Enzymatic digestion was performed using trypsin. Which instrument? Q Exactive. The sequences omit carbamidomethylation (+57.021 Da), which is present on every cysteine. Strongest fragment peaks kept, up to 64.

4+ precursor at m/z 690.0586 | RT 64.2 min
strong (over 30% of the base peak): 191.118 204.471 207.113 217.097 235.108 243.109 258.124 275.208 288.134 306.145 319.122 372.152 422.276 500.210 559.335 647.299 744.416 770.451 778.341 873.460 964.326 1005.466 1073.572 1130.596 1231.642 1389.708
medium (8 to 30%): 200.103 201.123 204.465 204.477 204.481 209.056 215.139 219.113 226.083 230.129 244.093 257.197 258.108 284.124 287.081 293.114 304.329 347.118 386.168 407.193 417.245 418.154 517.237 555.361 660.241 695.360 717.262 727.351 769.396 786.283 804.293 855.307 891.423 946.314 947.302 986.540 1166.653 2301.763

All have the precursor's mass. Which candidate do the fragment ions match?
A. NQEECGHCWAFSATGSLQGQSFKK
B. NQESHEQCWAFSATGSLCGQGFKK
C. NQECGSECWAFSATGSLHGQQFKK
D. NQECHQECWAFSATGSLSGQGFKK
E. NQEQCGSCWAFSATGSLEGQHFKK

E: NQEQCGSCWAFSATGSLEGQHFKK. Ion matches (b and y): 5 for A, 4 for B, 4 for C, 4 for D and 18 for E.

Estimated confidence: 0.99
Peak labels:
191.118 internal-AF-CO
201.123 internal-SL
207.113 internal-FS-CO
217.097 internal-FS-H2O
219.113 internal-AF
226.083 b2-NH3
230.129 internal-WA-CO
235.108 internal-FS
243.109 b2
257.197 y2-H2O
258.108 internal-QE
258.124 internal-WA
275.208 y2
288.134 internal-AFS-H2O
306.145 internal-AFS
319.122 internal-CW-CO
347.118 internal-CW
372.152 b3
386.168 internal-QEQ
407.193 internal-FSAT
418.154 internal-CWA
422.276 y3
500.210 b4
559.335 y4
660.241 b5
695.360 y13++
717.262 b6
744.416 y6
786.283 b7-H2O
804.293 b7
873.460 y7
946.314 b8-H2O
947.302 b8-NH3
964.326 b8
986.540 y8
1073.572 y9
1130.596 y10
1231.642 y11
1389.708 y13